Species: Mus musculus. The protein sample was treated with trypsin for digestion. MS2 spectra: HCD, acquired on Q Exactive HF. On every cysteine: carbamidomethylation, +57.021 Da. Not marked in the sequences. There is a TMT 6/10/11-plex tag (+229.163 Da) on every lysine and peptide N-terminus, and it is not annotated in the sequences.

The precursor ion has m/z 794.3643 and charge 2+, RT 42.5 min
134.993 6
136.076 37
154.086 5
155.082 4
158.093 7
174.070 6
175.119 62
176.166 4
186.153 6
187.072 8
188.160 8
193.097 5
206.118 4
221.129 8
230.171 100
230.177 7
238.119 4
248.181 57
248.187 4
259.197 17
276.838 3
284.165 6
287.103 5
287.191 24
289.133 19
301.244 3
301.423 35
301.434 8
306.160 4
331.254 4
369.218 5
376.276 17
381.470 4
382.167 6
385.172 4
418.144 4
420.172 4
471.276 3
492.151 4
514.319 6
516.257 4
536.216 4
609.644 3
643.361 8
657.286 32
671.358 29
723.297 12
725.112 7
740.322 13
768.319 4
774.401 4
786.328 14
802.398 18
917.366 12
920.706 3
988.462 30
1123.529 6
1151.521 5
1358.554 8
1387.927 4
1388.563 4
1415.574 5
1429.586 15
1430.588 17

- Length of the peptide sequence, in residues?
  It contains 12 residues.

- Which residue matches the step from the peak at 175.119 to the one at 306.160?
  For a gap of 131.041, the match is methionine (M), with residue mass 131.040.

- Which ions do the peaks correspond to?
  Imm-Y	136.08
y1-NH3	158.09
y1	175.12
cleaved tag	230.17
a1	259.20
b1	287.19
y2-NH3	289.13
y2	306.16
int PSAE	385.17
y3-NH3	420.17
b3	471.28
a5	643.36
y5	657.29
b5	671.36
a6	774.40
y6	786.33
b6	802.40
y7	917.37
b8	988.46
a9	1123.53
b9	1151.52

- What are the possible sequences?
  GPSAEMQ[Deamidated]GYMMR, confident